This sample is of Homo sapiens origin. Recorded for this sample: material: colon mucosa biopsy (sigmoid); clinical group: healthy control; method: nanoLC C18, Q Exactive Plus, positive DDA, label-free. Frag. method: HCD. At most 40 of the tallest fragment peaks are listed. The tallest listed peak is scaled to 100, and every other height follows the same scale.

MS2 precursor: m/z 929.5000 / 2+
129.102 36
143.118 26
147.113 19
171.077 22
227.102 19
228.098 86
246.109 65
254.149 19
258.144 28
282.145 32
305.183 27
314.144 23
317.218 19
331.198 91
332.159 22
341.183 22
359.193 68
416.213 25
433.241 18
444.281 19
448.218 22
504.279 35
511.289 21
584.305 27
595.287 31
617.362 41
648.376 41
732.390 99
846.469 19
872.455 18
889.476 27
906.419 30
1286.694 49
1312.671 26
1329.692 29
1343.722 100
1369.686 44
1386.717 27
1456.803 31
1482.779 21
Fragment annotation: 147.113 [y1 +K], 305.183 [y3 +GT], 433.241 [y4 +Q], 504.279 [y5 +A], 617.362 [y6 +L], 732.390 [y7 +D], 889.476 [y8 +R[+0.9840]], 1329.692 [y12], 1386.717 [y13 +G], 246.109 [b3 +TSG], 359.193 [b4 +I], 129.102 [y1-H2O], 416.213 [y4-NH3], 872.455 [y8-NH3], 1312.671 [y12-NH3], 1369.686 [y13-NH3], 1482.779 [y14-NH3], 171.077 [b2-H2O], 228.098 [b3-H2O], 341.183 [b4-H2O], 511.289 [b6-H2O], 331.198 [a4], 227.102 [PE internal], 258.144 [SGI internal]
Top hit: TSGILGPETLR[+0.9840]DLAQGTK, 99%
Modifications: citrullination on R11; Mass error: +0.6 ppm; Intensity explained: 64%; Observed mass: 1856.985 Da; Order not fixed by the main ion series: T1-G3, P7-L10, G16-T17